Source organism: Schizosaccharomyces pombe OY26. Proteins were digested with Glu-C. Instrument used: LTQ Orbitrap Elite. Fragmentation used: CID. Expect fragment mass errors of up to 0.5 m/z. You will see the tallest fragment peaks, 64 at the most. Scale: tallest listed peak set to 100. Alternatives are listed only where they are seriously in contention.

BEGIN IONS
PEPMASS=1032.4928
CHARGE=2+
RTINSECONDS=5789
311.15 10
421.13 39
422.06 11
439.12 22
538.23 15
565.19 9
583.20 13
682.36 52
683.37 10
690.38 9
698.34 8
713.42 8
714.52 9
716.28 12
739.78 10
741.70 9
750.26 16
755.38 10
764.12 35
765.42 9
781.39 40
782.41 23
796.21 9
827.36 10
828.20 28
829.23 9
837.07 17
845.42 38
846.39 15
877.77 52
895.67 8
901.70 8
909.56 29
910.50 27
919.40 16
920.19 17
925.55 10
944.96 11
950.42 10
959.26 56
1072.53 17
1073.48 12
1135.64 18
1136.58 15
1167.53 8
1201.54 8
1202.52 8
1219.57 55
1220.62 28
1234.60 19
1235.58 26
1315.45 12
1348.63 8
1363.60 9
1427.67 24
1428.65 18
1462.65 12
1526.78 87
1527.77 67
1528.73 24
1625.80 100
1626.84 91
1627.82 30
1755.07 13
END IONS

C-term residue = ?
E (glutamate).

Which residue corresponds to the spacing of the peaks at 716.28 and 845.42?
Observed difference: 129.14. Matching residue: glutamate (E). Residue mass: 129.04.

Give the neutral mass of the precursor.
Neutral mass = 2 × (m/z − 1.00728) = 2062.971 Da.

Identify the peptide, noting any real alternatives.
{"FDEPINEPEKDLVVQYE": 0.99}

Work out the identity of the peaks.
311.15 = y2, 421.13 = y3-H2O, 422.06 = y3-H2O isotope, 439.12 = y3, 538.23 = y4, 698.34 = b6-H2O, 714.52 = b12(2+), 716.28 = b6, 750.26 = y6, 764.12 = b13(2+), 827.36 = b7-H2O, 828.20 = b7-NH3 or y14-H2O(2+), 837.07 = y14(2+), 845.42 = b7, 846.39 = b7 isotope, 877.77 = b15(2+), 901.70 = y15(2+), 959.26 = y16(2+) or b16(2+), 1201.54 = y10-H2O, 1202.52 = y10-NH3, 1219.57 = y10, 1220.62 = y10 isotope, 1348.63 = y11, 1427.67 = b12, 1428.65 = b12 isotope, 1462.65 = y12, 1526.78 = b13, 1527.77 = b13 isotope, 1625.80 = b14, 1626.84 = b14 isotope

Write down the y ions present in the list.
y2, y3, y4, y6, y10, y11, y12, y14 and y15.

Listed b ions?
b6, b7, b12, b13, b14 and b15.

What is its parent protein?
Calnexin homolog (cal1, P36581), residues 107 to 123.